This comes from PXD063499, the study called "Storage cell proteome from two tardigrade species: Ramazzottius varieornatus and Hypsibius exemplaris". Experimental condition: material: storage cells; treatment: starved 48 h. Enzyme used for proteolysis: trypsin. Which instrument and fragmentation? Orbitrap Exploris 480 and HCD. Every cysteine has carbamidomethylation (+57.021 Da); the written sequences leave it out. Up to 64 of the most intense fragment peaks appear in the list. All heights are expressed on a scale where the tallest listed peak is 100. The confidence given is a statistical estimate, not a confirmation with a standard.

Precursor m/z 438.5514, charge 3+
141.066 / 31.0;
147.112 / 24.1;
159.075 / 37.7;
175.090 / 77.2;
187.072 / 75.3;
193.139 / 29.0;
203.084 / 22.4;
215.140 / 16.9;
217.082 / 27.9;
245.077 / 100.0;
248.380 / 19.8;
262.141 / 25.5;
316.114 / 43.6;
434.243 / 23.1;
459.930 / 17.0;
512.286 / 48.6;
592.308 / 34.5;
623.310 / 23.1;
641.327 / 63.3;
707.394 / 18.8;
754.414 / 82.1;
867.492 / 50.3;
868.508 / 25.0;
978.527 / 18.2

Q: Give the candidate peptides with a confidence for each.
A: MADELLEHLDK
ID confidence: firm, 99%

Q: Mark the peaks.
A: internal DE at 245.08 | y6 at 754.41 | a2 at 175.09 | internal AD at 187.07 | y5 at 641.33 | y7 at 867.49 | y4 at 512.29 | internal ADE at 316.11 | internal AD-CO at 159.08 | internal DE-CO at 217.08 | y2 at 262.14 | y1 at 147.11 | y5-H2O at 623.31 | y7++ at 434.24 | b2 at 203.08 | y8-H2O at 978.53

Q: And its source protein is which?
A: Hemerythrin-like domain-containing protein (RvY_10463-1, A0A1D1VKL8, Ramazzottius varieornatus), residues 146 to 156.

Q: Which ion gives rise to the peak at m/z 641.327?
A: m/z 641.327 is assigned as y5, that is, the last 5 residues (EHLDK), charge 1+.

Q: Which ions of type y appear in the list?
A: y1, y2, y4, y5, y6 and y7.

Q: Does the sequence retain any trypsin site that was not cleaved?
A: No, none.